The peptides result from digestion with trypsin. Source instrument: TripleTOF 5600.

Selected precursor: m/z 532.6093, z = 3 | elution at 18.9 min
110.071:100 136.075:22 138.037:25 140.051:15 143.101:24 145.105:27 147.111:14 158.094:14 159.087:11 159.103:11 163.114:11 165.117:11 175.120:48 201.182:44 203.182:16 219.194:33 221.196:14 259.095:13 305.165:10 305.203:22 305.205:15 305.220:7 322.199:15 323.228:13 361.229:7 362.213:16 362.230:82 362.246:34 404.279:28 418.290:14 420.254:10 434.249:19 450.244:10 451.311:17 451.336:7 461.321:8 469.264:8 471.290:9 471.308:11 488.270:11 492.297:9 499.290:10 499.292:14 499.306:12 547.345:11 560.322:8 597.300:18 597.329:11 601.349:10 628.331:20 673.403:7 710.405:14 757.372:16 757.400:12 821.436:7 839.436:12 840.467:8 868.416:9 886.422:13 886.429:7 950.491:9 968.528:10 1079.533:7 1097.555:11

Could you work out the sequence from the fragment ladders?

The precursor has m/z 532.6093 and charge 3+, which gives a neutral mass of 1594.806 Da.

y series | from C-terminus | start H2O + H+ (19.018):
y1 175.120: +156.102 = R
y3 450.244: +275.124 = maybe F + Q; order not shown
y5 710.405: +260.161 = maybe F + L/I; order not shown
y6 839.436: +129.031 = E
What remains between the final y ion and the whole peptide (MH+)? 756.38 = an open gap

Starting from a proton (1.007), the b series reads from the N-terminus:
b1 362.230: +361.223 = G with the terminal +304.21
b2 499.292: +137.062 = H
b3 628.331: +129.039 = E
b4 757.372: +129.041 = E
b5 886.422: +129.050 = E

So far the sequence reads (+304.21)-GHEEE<gap 260.161><gap 275.124>R, with masses in place of the unread parts.

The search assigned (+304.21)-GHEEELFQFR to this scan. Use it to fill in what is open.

260.161 Da is LF, whose residues add up to 260.152.
275.124 Da is QF, whose residues add up to 275.127.
Calculated mass 1594.805 Da; observed 1594.806 Da.

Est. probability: 99%
Peak identities: y1 (175.12), y3 (450.24), y5 (710.41), y6 (839.44), b1 (362.23), b2 (499.29), b3 (628.33), b4 (757.37), b5 (886.42), y1-NH3 (158.09), y2-NH3 (305.17), y6-H2O (821.44), y7-H2O (950.49), y8-H2O (1079.53), b5-H2O (868.42), a2 (471.29), imm H (110.07)